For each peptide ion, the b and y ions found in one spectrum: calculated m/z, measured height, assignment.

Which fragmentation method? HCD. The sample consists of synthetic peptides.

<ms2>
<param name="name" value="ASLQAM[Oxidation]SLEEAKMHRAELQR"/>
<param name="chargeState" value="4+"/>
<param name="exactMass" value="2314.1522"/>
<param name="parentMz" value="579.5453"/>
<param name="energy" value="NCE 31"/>
<mz_array>159.076 175.119 272.160 303.178 386.725 390.217 400.219 413.896 416.262 455.254 456.910 471.256 499.925 520.775 537.619 566.630 584.822 615.642 620.341 639.321 671.668 682.007 684.862 714.354 719.702 748.712 749.383 805.925 849.441 922.959 958.477 1022.507</mz_array>
<intensity_array>245 109 62 19 22 42 75 87 62 73 24 33 42 219 89 311 130 372 315 999 22 314 352 28 168 62 789 245 897 146 207 42</intensity_array>
<annotation>"b_2" "y_1" "b_3" "y_2" "y_6++" "y_9+++" "b_4" "y_10+++" "y_3" "y_7++" "y_11+++" "b_5" "y_12+++" "y_8++" "y_13+++" "y_14+++" "y_9++" "y_15+++" "y_10++" "y_16+++" "b_18+++" "y_17+++" "y_11++" "b_19+++" "y_18+++" "y_19+++" "y_12++" "y_13++" "y_14++" "y_15++" "y_16++" "y_17++"</annotation>
</ms2>

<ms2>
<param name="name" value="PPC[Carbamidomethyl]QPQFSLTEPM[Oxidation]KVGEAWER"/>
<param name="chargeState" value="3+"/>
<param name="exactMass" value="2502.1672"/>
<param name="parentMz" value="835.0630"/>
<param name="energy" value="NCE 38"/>
<mz_array>175.119 304.162 355.143 483.202 487.756 561.274 561.278 609.800 690.321 708.313 747.342 829.389 846.410 855.382 942.414 974.505 1010.993 1055.498 1156.546 1218.594 1285.588</mz_array>
<intensity_array>338 42 179 650 82 391 391 184 106 396 999 76 814 257 240 434 29 117 128 94 119</intensity_array>
<annotation>"y_1" "y_2" "b_3" "b_4" "y_8++" "y_9++" "y_4" "y_10++" "y_5" "b_6" "y_6" "b_14++" "y_7" "b_7" "b_8" "y_8" "y_17++" "b_9" "b_10" "y_10" "b_11"</annotation>
</ms2>

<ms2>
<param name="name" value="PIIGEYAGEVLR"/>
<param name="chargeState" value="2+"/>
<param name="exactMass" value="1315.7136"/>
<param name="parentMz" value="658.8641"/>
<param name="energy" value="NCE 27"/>
<mz_array>175.119 211.144 288.203 324.228 381.250 387.271 510.292 553.796 573.336 610.338 644.373 673.356 744.393 807.436 936.479 993.500 1106.584 1219.668</mz_array>
<intensity_array>94 999 29 247 70 38 159 103 173 30 184 69 55 278 177 761 896 65</intensity_array>
<annotation>"y_1" "b_2" "y_2" "b_3" "b_4" "y_3" "b_5" "y_10++" "y_5" "y_11++" "y_6" "b_6" "b_7" "y_7" "y_8" "y_9" "y_10" "y_11"</annotation>
</ms2>

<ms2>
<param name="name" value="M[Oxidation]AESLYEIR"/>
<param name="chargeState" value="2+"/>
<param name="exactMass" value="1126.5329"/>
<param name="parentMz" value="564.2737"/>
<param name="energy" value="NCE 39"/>
<mz_array>175.119 219.080 288.203 348.122 417.246 435.154 548.238 580.309 693.393 780.425 909.468 980.505</mz_array>
<intensity_array>447 545 888 226 222 22 5 659 301 999 615 296</intensity_array>
<annotation>"y_1" "b_2" "y_2" "b_3" "y_3" "b_4" "b_5" "y_4" "y_5" "y_6" "y_7" "y_8"</annotation>
</ms2>

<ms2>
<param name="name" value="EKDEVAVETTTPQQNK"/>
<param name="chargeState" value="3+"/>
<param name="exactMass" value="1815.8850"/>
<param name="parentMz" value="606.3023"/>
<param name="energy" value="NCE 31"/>
<mz_array>147.113 258.145 261.156 307.666 336.664 358.190 373.172 386.198 389.214 450.719 501.243 502.214 517.273 601.283 614.326 672.320 715.373 771.388 816.421 900.431 917.469 1001.479 1046.511</mz_array>
<intensity_array>25 25 52 223 9 65 13 25 65 32 25 13 43 47 999 197 292 144 184 101 190 31 87</intensity_array>
<annotation>"y_1" "b_2" "y_2" "y_5++" "b_6++" "y_6++" "b_3" "b_7++" "y_3" "b_8++" "b_9++" "b_4" "y_4" "b_5" "y_5" "b_6" "y_6" "b_7" "y_7" "b_8" "y_8" "b_9" "y_9"</annotation>
</ms2>

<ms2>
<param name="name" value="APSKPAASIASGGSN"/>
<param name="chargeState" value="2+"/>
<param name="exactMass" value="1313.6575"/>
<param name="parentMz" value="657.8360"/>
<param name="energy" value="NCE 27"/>
<mz_array>133.061 169.097 220.093 256.129 277.114 334.136 384.224 412.237 421.168 447.756 481.277 491.272 492.205 519.783 530.275 548.293 552.314 573.791 591.809 605.289 622.318 623.351 692.321 710.383 763.358 823.467 894.504 931.448 981.536 1038.558 1059.543 1095.579 1146.575 1182.611</mz_array>
<intensity_array>507 199 569 165 258 390 350 80 803 86 36 94 852 62 25 166 259 86 391 83 693 225 87 158 139 992 999 429 461 214 104 359 186 186</intensity_array>
<annotation>"y_1" "b_2" "y_2" "b_3" "y_3" "y_4" "b_4" "b_9++" "y_5" "b_10++" "b_5" "b_11++" "y_6" "b_12++" "y_12++" "b_13++" "b_6" "y_13++" "b_14++" "y_7" "y_14++" "b_7" "y_8" "b_8" "y_9" "b_9" "b_10" "y_11" "b_11" "b_12" "y_12" "b_13" "y_13" "b_14"</annotation>
</ms2>

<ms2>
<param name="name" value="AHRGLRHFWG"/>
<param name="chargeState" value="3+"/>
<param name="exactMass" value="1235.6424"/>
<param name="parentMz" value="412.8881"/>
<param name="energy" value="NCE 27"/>
<mz_array>183.106 209.103 262.119 346.209 414.739 488.273 514.780 581.312 583.310 691.411 702.347</mz_array>
<intensity_array>9 26 115 86 498 999 40 85 69 66 16</intensity_array>
<annotation>"b_3++" "b_2" "y_2" "b_6++" "b_7++" "b_8++" "y_8++" "b_9++" "y_9++" "b_6" "y_5"</annotation>
</ms2>

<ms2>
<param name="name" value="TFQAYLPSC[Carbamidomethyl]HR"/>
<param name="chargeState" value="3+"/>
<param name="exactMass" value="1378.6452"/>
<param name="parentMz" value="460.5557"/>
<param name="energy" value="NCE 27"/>
<mz_array>156.593 175.119 236.608 249.123 280.124 312.178 328.650 377.182 385.192 448.219 466.724 472.209 502.243 559.241 566.272 611.282 639.806 656.293 724.366 769.377 932.441 1003.478</mz_array>
<intensity_array>2 41 6 131 5 25 462 48 100 68 25 49 70 117 70 33 12 999 6 113 104 26</intensity_array>
<annotation>"y_2++" "y_1" "y_3++" "b_2" "y_4++" "y_2" "y_5++" "b_3" "y_6++" "b_4" "y_7++" "y_3" "y_8++" "y_4" "y_9++" "b_5" "y_10++" "y_5" "b_6" "y_6" "y_7" "y_8"</annotation>
</ms2>

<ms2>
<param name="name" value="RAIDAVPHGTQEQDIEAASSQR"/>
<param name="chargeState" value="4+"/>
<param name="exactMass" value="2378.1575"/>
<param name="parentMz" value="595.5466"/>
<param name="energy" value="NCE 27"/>
<mz_array>175.119 239.124 274.643 303.178 310.162 313.685 374.683 390.210 425.886 430.741 431.225 456.257 468.572 477.242 506.915 509.775 527.294 544.609 548.279 573.804 587.624 611.303 619.316 626.362 638.326 702.355 748.358 759.868 816.410 860.474 861.442 880.932 916.450 976.469</mz_array>
<intensity_array>20 4 9 20 15 20 9 87 18 5 11 35 15 275 91 22 82 22 268 144 15 11 355 145 209 116 440 999 192 18 40 150 40 30</intensity_array>
<annotation>"y_1" "y_4++" "y_5++" "y_2" "y_6++" "b_6++" "y_7++" "y_3" "b_12+++" "b_8++" "y_8++" "b_4" "b_13+++" "y_4" "b_14+++" "b_10++" "b_5" "b_15+++" "y_5" "b_11++" "b_16+++" "b_17+++" "y_6" "b_6" "b_12++" "b_13++" "y_7" "b_14++" "b_15++" "b_8" "y_8" "b_16++" "b_17++" "y_9"</annotation>
</ms2>

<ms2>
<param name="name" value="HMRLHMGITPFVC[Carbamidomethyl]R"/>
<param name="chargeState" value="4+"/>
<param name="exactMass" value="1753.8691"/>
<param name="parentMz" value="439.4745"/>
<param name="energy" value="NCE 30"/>
<mz_array>175.119 269.107 335.150 338.179 339.673 390.197 392.204 403.699 432.210 434.218 475.250 488.752 538.292 539.276 581.286 675.351 678.339</mz_array>
<intensity_array>340 36 392 168 265 30 34 177 999 900 372 414 83 302 651 111 472</intensity_array>
<annotation>"y_1" "b_2" "y_2" "b_5++" "y_5++" "y_6++" "b_10+++" "b_6++" "b_7++" "y_3" "y_8++" "b_8++" "b_4" "b_9++" "y_4" "b_5" "y_5"</annotation>
</ms2>

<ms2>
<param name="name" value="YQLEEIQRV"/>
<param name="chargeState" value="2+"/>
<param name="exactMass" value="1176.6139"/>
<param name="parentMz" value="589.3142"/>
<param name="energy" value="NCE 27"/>
<mz_array>118.086 258.169 274.187 292.129 387.211 402.246 405.213 443.753 507.783 515.330 530.775 534.256 644.373 663.298 773.415 776.383 886.499 904.441 1014.558 1060.542</mz_array>
<intensity_array>2 1 62 727 5 106 104 16 44 114 33 34 214 20 396 10 999 6 31 1</intensity_array>
<annotation>"y_1" "y_4++" "y_2" "b_2" "y_6++" "y_3" "b_3" "y_7++" "y_8++" "y_4" "b_8++" "b_4" "y_5" "b_5" "y_6" "b_6" "y_7" "b_7" "y_8" "b_8"</annotation>
</ms2>

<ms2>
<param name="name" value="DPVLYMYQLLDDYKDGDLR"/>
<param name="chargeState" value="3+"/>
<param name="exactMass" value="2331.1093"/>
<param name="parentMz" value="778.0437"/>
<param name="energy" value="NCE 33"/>
<mz_array>175.119 213.087 288.203 312.155 425.239 433.722 460.251 491.235 548.749 575.278 588.303 605.291 661.833 703.373 719.343 725.862 807.394 866.437 872.914 954.446 981.464 1010.988 1060.522 1096.491 1209.575 1322.659 1450.717 1613.781</mz_array>
<intensity_array>95 436 999 884 270 22 242 19 17 136 123 47 68 131 62 99 251 200 190 365 194 130 23 362 402 250 63 18</intensity_array>
<annotation>"y_1" "b_2" "y_2" "b_3" "b_4" "y_7++" "y_4" "y_8++" "y_9++" "y_5" "b_5" "y_10++" "y_11++" "y_6" "b_6" "y_12++" "y_13++" "y_7" "y_14++" "y_15++" "y_8" "y_16++" "y_17++" "y_9" "y_10" "y_11" "y_12" "y_13"</annotation>
</ms2>

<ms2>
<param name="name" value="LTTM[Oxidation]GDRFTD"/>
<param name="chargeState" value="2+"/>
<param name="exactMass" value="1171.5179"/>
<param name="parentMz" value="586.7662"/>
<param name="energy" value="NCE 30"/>
<mz_array>134.045 215.139 235.092 316.187 382.161 429.177 463.222 469.724 479.700 520.244 520.247 530.224 538.262 635.271 653.289 710.310 791.372 857.346 938.440 958.393 1059.441</mz_array>
<intensity_array>108 459 178 41 33 153 31 23 728 62 62 174 117 30 118 999 65 593 88 871 288</intensity_array>
<annotation>"y_1" "b_2" "y_2" "b_3" "y_3" "y_7++" "b_4" "b_8++" "y_8++" "b_5" "b_9++" "y_9++" "y_4" "b_6" "y_5" "y_6" "b_7" "y_7" "b_8" "y_8" "y_9"</annotation>
</ms2>

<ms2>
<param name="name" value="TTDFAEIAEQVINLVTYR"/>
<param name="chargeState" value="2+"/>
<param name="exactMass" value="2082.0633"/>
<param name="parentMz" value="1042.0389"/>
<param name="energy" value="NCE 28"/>
<mz_array>175.119 318.130 338.182 439.230 465.198 536.235 538.298 651.382 665.278 765.425 778.362 849.399 878.509 977.578 1105.636 1205.568 1234.679 1305.716 1418.800 1547.843</mz_array>
<intensity_array>221 74 150 643 74 150 284 168 271 506 277 184 451 360 366 59 505 999 263 131</intensity_array>
<annotation>"y_1" "b_3" "y_2" "y_3" "b_4" "b_5" "y_4" "y_5" "b_6" "y_6" "b_7" "b_8" "y_7" "y_8" "y_9" "b_11" "y_10" "y_11" "y_12" "y_13"</annotation>
</ms2>